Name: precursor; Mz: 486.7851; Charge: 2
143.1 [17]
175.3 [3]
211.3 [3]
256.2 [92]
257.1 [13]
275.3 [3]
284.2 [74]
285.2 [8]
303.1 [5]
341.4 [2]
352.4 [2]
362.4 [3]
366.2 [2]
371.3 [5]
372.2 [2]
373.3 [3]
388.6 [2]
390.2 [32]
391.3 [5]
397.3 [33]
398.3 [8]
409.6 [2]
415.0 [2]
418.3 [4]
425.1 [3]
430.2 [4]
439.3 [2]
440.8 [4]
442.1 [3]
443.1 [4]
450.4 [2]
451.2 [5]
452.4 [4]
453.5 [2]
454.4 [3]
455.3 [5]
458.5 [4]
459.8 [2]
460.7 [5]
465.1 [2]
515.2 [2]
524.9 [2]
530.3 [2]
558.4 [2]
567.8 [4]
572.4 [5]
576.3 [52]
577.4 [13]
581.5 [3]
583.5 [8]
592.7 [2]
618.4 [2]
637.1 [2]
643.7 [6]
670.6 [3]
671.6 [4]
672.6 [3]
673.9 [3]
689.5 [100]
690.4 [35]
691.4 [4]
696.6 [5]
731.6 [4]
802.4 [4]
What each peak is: 143.1 a1; 256.2 a2; 284.2 b2; 303.1 y2; 390.2 y3; 391.3 y3 iso1; 397.3 b3; 398.3 b3 iso1; 576.3 y4; 577.4 y4 iso1; 583.5 b4; 689.5 y5; 690.4 y5 iso1; 802.4 y6
Proposed peptide: (cam)-LLLWSQR - medium
Observed mass: 971.556 Da

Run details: Sample source (organism): Homo sapiens. Conditions of this sample: strain: 38HK (HPV38 E6/E7-transformed keratinocytes); material: nuclear protein extract; extract: tandem affinity purification (IgG then calmodulin). For digestion, trypsin was used. Run on LTQ Orbitrap Elite, fragmented with CID. Fragment tolerance: 0.5 m/z.